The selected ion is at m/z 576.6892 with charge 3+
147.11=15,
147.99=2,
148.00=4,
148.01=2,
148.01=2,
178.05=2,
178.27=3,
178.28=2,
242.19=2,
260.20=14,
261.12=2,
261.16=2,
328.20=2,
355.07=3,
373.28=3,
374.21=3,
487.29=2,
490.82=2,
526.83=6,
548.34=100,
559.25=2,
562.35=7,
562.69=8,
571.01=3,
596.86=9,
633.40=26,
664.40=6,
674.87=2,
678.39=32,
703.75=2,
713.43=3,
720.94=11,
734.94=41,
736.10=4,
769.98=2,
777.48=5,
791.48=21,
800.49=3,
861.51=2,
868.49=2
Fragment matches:
548.34,b(9)^2+
734.94,b(12)^2+
678.39,b(11)^2+
633.40,y(5)
791.48,b(13)^2+
147.11,y(1)
260.20,y(2)
596.86,b(10)^2+
374.21,internal PYL
373.28,y(3)
571.01,prec-NH3^3+
261.12,internal PY
328.20,b(5)^2+
861.51,y(7)
487.29,internal PYLL
242.19,y(2)-H2O
490.82,b(8)^2+
Plausible peptides:
- [+43.0058]-VRVTRLVLDPYLLK - 0.70
- anything else - 0.30
Observed mass: 1727.046 Da

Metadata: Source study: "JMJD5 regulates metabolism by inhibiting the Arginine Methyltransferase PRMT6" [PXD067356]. Species in the dataset: Homo sapiens and Mus musculus. The sample: genotype: JMJD5 wild type. Proteins were subjected to digestion with trypsin. Instrument used: Orbitrap Fusion Lumos. Fragmentation used: HCD.